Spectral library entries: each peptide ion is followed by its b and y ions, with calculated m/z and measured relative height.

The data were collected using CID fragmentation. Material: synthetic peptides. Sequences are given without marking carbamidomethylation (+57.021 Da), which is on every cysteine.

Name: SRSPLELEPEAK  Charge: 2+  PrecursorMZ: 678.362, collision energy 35
218.1499, 130 [y2] / 244.1404, 20 [b2] / 331.1725, 20 [b3] / 408.2109, 20 [y7^2+] / 444.2453, 500 [y4] / 456.7429, 10 [b8^2+] / 505.2693, 20 [b9^2+] / 513.2793, 30 [y9^2+] /
541.3093, 50 [b5] / 556.7953, 20 [y10^2+] / 569.7906, 20 [b10^2+] / 573.2878, 50 [y5] / 605.3091, 30 [b11^2+] / 670.3519, 260 [b6] / 686.3719, 50 [y6] / 783.4359, 160 [b7] /
815.4146, 30 [y7] / 912.4785, 999 [b8] / 1009.5313, 10 [b9] / 1025.5514, 50 [y9] / 1112.5834, 70 [y10] / 1138.5739, 380 [b10] / 1209.6110, 140 [b11]

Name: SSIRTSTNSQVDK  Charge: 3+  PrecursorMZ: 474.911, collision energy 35
147.1128, 97 [y1] / 175.0713, 122 [b2] / 262.1397, 49 [y2] / 288.1554, 49 [b3] / 316.6718, 73 [b6^2+] / 345.6745, 97 [y6^2+] / 361.2082, 97 [y3] / 367.1956, 73 [b7^2+] /
396.1983, 97 [y7^2+] / 424.2170, 122 [b8^2+] / 439.7143, 73 [y8^2+] / 444.2565, 73 [b4] / 467.7331, 73 [b9^2+] / 489.2667, 97 [y4] / 490.2382, 49 [y9^2+] / 531.7623, 73 [b10^2+] /
545.3042, 73 [b5] / 568.2888, 195 [y10^2+] / 576.2988, 341 [y5] / 581.2966, 97 [b11^2+] / 624.8307, 999 [y11^2+] / 632.3362, 97 [b6] / 638.8101, 171 [b12^2+] / 668.3468, 171 [y12^2+] /
690.3417, 292 [y6] / 733.3839, 97 [b7] / 791.3893, 73 [y7] / 847.4268, 24 [b8]

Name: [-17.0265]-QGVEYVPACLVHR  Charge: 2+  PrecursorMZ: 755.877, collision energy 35
268.1292, 40 [b3] / 312.1779, 20 [y2] / 397.1718, 180 [b4] / 411.2463, 20 [y3] / 426.7291, 40 [y7^2+] / 476.2633, 20 [y8^2+] / 524.3303, 20 [y4] / 557.7949, 30 [y9^2+] /
560.2351, 340 [b5] / 622.3162, 10 [y10^2+] / 659.3035, 80 [b6] / 684.3610, 30 [y5] / 852.4509, 999 [y7] / 951.5193, 100 [y8] / 1114.5826, 20 [y9] / 1336.6354, 20 [b12]

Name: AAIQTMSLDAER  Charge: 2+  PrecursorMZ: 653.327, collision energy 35
256.1656, 21 [b3] / 304.1616, 191 [y2] / 345.6745, 21 [y6^2+] / 375.1987, 531 [y3] / 384.2242, 42 [b4] / 411.1947, 21 [y7^2+] / 490.2256, 999 [y4] / 525.7479, 21 [y9^2+] /
582.2899, 850 [y10^2+] / 603.3097, 701 [y5] / 616.3123, 42 [b6] / 617.8085, 128 [y11^2+] / 703.3444, 255 [b7] / 816.4284, 276 [b8] / 931.4553, 404 [b9] / 1002.4924, 170 [b10] /
1131.5350, 234 [b11] / 1163.5725, 85 [y10]

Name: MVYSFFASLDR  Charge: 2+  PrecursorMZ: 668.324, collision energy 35
231.1162, 160 [b2] / 290.1459, 80 [y2] / 394.1795, 100 [b3] / 403.2299, 130 [y3] / 428.2216, 10 [y7^2+] / 481.2115, 100 [b4] / 490.2620, 509 [y4] / 553.2693, 410 [y9^2+] /
561.2991, 450 [y5] / 602.8035, 70 [y10^2+] / 628.2800, 170 [b5] / 708.3675, 789 [y6] / 775.3484, 190 [b6] / 846.3855, 210 [b7] / 855.4359, 420 [y7] / 933.4175, 60 [b8] /
942.4680, 450 [y8] / 1046.5016, 50 [b9] / 1105.5312, 999 [y9] / 1161.5286, 60 [b10] / 1204.5997, 40 [y10]

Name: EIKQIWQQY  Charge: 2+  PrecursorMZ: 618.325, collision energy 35
182.0812, 159 [y1] / 243.1339, 114 [b2] / 310.1397, 749 [y2] / 371.2289, 136 [b3] / 399.7291, 23 [b6^2+] / 438.1983, 863 [y3] / 463.7584, 182 [b7^2+] / 497.2613, 227 [y7^2+] /
499.2875, 159 [b4] / 527.7877, 999 [b8^2+] / 553.8033, 68 [y8^2+] / 612.3715, 45 [b5] / 624.2776, 409 [y4] / 737.3617, 182 [y5] / 798.4509, 659 [b6] / 865.4203, 613 [y6] /
926.5094, 522 [b7] / 993.5153, 386 [y7] / 1054.5680, 159 [b8]

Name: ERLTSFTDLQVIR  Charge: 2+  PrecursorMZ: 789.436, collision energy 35
286.1510, 40 [b2] / 288.2030, 20 [y2] / 387.2714, 20 [y3] / 500.2827, 10 [b4] / 515.3300, 30 [y4] / 587.3148, 20 [b5] / 596.3038, 10 [b10^2+] / 628.4141, 929 [y5] /
645.8381, 20 [b11^2+] / 646.8641, 10 [y11^2+] / 724.9146, 999 [y12^2+] / 734.3832, 20 [b6] / 743.4410, 60 [y6] / 835.4308, 20 [b7] / 844.4887, 70 [y7] / 950.4578, 759 [b8] /
991.5571, 90 [y8] / 1063.5419, 50 [b9] / 1078.5891, 90 [y9] / 1179.6368, 90 [y10] / 1191.6005, 50 [b10] / 1290.6688, 50 [b11] / 1292.7208, 100 [y11] / 1403.7529, 80 [b12]

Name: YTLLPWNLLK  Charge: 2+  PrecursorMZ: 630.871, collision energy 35
260.1969, 10 [y2] / 265.1183, 50 [b2] / 373.2809, 10 [y3] / 378.2024, 150 [b3] / 385.7316, 40 [y6^2+] / 487.3239, 10 [y4] / 491.2864, 340 [b4] / 498.8157, 20 [y8^2+] /
549.3395, 10 [y9^2+] / 588.3392, 10 [b5] / 673.4032, 10 [y5] / 770.4559, 999 [y6] / 774.4185, 10 [b6] / 883.5400, 180 [y7] / 996.6241, 200 [y8] / 1001.5455, 20 [b8] /
1097.6718, 10 [y9] / 1114.6295, 30 [b9]

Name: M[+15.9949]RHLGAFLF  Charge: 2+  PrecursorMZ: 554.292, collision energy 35
166.0863, 30 [y1] / 277.6470, 10 [b4^2+] / 279.1703, 80 [y2] / 304.1438, 30 [b2] / 306.1577, 10 [b5^2+] / 341.6763, 110 [b6^2+] / 415.2105, 999 [b7^2+] / 426.2387, 70 [y3] /
441.2027, 70 [b3] / 471.7525, 959 [b8^2+] / 480.7743, 50 [y8^2+] / 611.3082, 30 [b5] / 667.3813, 20 [y6] / 682.3453, 140 [b6] / 804.4403, 30 [y7] / 829.4138, 180 [b7] /
942.4978, 60 [b8]

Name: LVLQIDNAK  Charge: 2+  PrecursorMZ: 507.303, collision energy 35
213.1598, 310 [b2] / 218.1499, 20 [y2] / 326.2438, 90 [b3] / 332.1928, 50 [y3] / 401.2269, 420 [y7^2+] / 447.2198, 170 [y4] / 450.7611, 20 [y8^2+] / 454.3024, 90 [b4] /
560.3038, 250 [y5] / 567.3865, 90 [b5] / 682.4134, 40 [b6] / 688.3624, 250 [y6] / 796.4564, 20 [b7] / 801.4465, 999 [y7] / 867.4935, 30 [b8] / 900.5149, 30 [y8]

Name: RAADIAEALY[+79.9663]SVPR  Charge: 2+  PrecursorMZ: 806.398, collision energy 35
228.1455, 10 [b2] / 272.1717, 210 [y2] / 299.1826, 50 [b3] / 371.2401, 30 [y3] / 399.7089, 10 [b8^2+] / 414.2096, 819 [b4] / 456.2509, 10 [b9^2+] / 458.2722, 70 [y4] /
527.2936, 130 [b5] / 577.7657, 20 [b10^2+] / 598.3307, 140 [b6] / 621.2817, 30 [b11^2+] / 657.3105, 20 [y11^2+] / 670.8159, 30 [b12^2+] / 692.8290, 30 [y12^2+] / 701.3018, 140 [y5] /
727.3734, 410 [b7] / 728.3476, 80 [y13^2+] / 798.4105, 260 [b8] / 814.3859, 70 [y6] / 885.4230, 440 [y7] / 911.4945, 140 [b9] / 1014.4656, 70 [y8] / 1085.5027, 230 [y9] /
1154.5242, 70 [b10] / 1198.5868, 999 [y10] / 1241.5562, 70 [b11] / 1313.6138, 130 [y11] / 1340.6246, 350 [b12] / 1384.6509, 140 [y12] / 1437.6774, 40 [b13] / 1455.6880, 70 [y13]

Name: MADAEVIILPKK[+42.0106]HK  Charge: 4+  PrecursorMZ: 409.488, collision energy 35
203.0849, 10 [b2] / 227.6423, 20 [y3^2+] / 302.5359, 80 [y7^3+] / 318.1118, 20 [b3] / 340.2161, 629 [y5^2+] / 373.2534, 250 [y9^3+] / 389.1489, 70 [b4] / 396.7581, 240 [y6^2+] /
453.3002, 999 [y7^2+] / 454.2773, 450 [y3] / 496.9463, 10 [b13^3+] / 501.9680, 170 [y13^3+] / 509.8422, 719 [y8^2+] / 518.1915, 320 [b5] / 559.3764, 170 [y9^2+] / 617.2599, 440 [b6] /
623.8977, 20 [y10^2+] / 659.4163, 20 [y11^2+] / 679.4250, 10 [y5] / 730.3440, 40 [b7] / 843.4280, 10 [b8]